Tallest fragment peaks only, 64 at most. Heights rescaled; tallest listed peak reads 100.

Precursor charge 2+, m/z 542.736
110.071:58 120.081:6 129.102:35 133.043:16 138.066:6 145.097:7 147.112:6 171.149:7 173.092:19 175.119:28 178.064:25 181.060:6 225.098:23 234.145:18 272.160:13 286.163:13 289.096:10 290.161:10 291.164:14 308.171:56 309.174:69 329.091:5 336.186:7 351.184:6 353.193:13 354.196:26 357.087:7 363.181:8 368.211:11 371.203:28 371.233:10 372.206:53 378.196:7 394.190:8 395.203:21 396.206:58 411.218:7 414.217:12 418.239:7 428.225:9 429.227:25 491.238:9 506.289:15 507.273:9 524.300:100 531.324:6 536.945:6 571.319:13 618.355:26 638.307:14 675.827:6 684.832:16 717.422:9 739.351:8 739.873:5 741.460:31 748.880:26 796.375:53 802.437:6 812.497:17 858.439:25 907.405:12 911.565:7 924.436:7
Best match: C[Carbamidomethyl]QGTFQGMR
ID confidence: strong
Competing matches: none
Modifications: carbamidomethylation on C1; Matched intensity: 15%; Bonds covered: 7 of 8; Protein match: Immunoglobulin superfamily member 1 (IGSF1, Q8N6C5); Residues: 895-903; Order taken from the database: G7-M8
Peaks accounted for:
| m/z | ion |
|---|---|
| 120.081 | Imm-F |
| 133.043 | a1 |
| 175.119 | y1 |
| 289.096 | b2 |
| 329.091 | b3-NH3 |
| 363.181 | y3 |
| 491.238 | y4 |
| 638.307 | y5 |
| 739.351 | y6 |
| 796.375 | y7 |
| 907.405 | y8-NH3 |
| 924.436 | y8 |
Probably mixed in: TAVAPIERVK/2 at m/z 542.33, with y1 147.112, b2 173.092, b3 272.160, y4 531.324, y6 741.460, y7 812.497, y8 911.565

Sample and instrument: Sampled organism(s): Homo sapiens. The peptides result from digestion with trypsin. Instrument: Q Exactive; fragmentation: HCD.